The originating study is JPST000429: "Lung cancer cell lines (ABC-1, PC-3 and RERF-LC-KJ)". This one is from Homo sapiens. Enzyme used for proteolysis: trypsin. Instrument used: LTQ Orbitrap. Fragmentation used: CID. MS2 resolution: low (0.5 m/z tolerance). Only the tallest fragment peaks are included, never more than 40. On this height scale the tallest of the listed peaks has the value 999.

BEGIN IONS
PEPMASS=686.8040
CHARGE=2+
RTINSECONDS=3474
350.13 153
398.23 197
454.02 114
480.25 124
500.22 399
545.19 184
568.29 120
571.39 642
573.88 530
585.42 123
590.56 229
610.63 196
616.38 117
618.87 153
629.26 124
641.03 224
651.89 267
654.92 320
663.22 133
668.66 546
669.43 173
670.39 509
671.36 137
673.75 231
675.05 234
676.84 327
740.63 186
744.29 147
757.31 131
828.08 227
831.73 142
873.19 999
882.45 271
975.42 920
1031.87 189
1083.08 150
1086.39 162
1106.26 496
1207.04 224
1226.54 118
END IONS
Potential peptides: {"NATNVEQAFMTM[+15.9949]": "60%", "NATNVEQAFM[+15.9949]TM": "40%"}
The peaks do not settle the modification site.
Precursor neutral mass: 1371.593 Da
Fragment annotation (best match): {"398.23": "y3", "500.22": "b5", "545.19": "y4", "616.38": "y5", "629.26": "b6", "744.29": "y6", "757.31": "b7", "873.19": "y7", "975.42": "b9", "1086.39": "y9", "1106.26": "b10"}